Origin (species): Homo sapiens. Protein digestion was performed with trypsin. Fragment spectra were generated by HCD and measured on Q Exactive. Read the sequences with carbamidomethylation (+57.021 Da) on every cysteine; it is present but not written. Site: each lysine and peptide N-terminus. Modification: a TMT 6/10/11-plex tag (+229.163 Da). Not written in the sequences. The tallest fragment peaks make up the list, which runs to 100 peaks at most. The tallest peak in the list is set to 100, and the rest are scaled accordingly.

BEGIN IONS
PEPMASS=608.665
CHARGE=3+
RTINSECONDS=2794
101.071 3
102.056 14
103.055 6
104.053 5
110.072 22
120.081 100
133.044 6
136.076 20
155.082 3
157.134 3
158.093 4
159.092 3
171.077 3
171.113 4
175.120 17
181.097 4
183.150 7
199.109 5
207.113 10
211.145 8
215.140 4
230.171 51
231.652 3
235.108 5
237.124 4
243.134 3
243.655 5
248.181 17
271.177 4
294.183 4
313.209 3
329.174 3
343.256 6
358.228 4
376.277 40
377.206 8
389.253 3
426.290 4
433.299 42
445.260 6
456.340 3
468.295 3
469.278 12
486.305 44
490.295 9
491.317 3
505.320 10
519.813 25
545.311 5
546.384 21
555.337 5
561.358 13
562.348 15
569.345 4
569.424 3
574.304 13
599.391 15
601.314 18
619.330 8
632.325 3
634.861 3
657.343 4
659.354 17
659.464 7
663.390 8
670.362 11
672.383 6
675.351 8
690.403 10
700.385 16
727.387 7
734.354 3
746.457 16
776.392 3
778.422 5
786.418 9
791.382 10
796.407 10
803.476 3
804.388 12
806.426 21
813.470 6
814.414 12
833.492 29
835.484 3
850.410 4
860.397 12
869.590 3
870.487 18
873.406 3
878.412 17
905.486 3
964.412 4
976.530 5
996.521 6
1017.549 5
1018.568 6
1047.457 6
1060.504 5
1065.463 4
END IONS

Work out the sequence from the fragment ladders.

Converting the precursor at m/z 608.665 (3+) to neutral mass gives 1822.973 Da.

Series: y; read from: C-terminus; start: water plus a proton (19.018):
y1 175.120: +156.102 = R
y3 389.253: +214.133 = a gap that may be L/I + T (this step gives no order)
y4 486.305: +97.052 = P
y5 599.391: +113.086 = L/I
y6 746.457: +147.066 = F
y7 833.492: +87.035 = S
Interval from the last y ion to the full peptide (MH+): 990.49 = a gap (residues unknown)

Stepping through the b ions from the N-terminus, beginning from a proton (1.007):
b1 377.206: +376.199 = M(+15.99) with the terminal +229.16
b2 490.295: +113.089 = L/I
b3 619.330: +129.035 = E
b4 734.354: +115.024 = a mass that would fit D
b5 791.382: +57.028 = G
b6 878.412: +87.030 = S

Between the cleavages of b 878.412 and y 833.492, by the precursor mass: 113.08 = L/I

So far the sequence reads M(ox)LE[gap 115.024]GSLSFLP[gap 214.133]R, with masses in place of the unread parts. L = Leu or Ile.

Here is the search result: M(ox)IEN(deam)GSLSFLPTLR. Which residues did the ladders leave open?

115.024 = N(deam) (calculated 115.027)
214.133 = TL (calculated 214.132)
Its calculated mass is 1822.970 Da, and the precursor gives 1822.973.

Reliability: almost certain
What each peak is: imm. E (102.06), imm. M (104.05), imm. F (120.08), y1-17 (158.09), y1 (175.12), tag ion (230.17), y4^2 (243.66), y2-17 (271.18), b1 (377.21), y3 (389.25), b2-64 (426.29), y4-18 (468.30), y4-17 (469.28), y4 (486.31), b2 (490.30), b3-64 (555.34), y5 (599.39), b3-18 (601.31), b3 (619.33), b4-64 (670.36), b5-64 (727.39), b4 (734.35), y6 (746.46), b5 (791.38), b6-64 (814.41), y7 (833.49), b6-18 (860.40), b6 (878.41), b8-18 (1060.50)